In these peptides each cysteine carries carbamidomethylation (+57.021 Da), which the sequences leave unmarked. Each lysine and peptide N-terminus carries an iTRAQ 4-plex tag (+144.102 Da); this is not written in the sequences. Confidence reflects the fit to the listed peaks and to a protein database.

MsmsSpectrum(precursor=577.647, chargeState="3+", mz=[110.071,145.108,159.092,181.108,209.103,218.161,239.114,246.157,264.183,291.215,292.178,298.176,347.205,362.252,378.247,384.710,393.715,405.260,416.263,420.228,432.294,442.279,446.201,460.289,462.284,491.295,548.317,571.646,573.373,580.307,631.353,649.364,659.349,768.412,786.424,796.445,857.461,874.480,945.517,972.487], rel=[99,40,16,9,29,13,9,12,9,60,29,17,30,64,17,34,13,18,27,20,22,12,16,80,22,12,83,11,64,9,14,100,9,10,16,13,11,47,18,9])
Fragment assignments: y5 = 649.364; imm. H = 110.071; y4 = 548.317; b3 = 460.289; b4 = 573.373; y2 = 362.252; y1 = 291.215; b6 = 874.480; intact tag = 145.108; y6-H2O 2+ = 384.710; b2 = 347.205; internal AH = 209.103; a3 = 432.294; y7-H2O 2+ = 420.228; b7 = 945.517; imm. W = 159.092; y6 = 786.424; y5-H2O = 631.353; y6 2+ = 393.715; a1 = 218.161; y3 = 491.295; b1 = 246.157; b3-H2O = 442.279; prec-H2O 3+ = 571.646; y7 = 857.461; y6-H2O = 768.412; internal HT = 239.114; y8 = 972.487; internal AH-CO = 181.108
Proposed sequence: TTIIWDAHTGEAK (secure)
Elemental formula: C72[13C]6H123N19[15N]2O23
Share of listed intensity explained: 84%
Bonds covered: 12 of 12
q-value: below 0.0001
Neutral mass: 1729.919 Da

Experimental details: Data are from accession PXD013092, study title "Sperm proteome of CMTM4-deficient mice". The sample analysed here came from Mus musculus. Cleaved with trypsin. Note that the instrument was Q Exactive.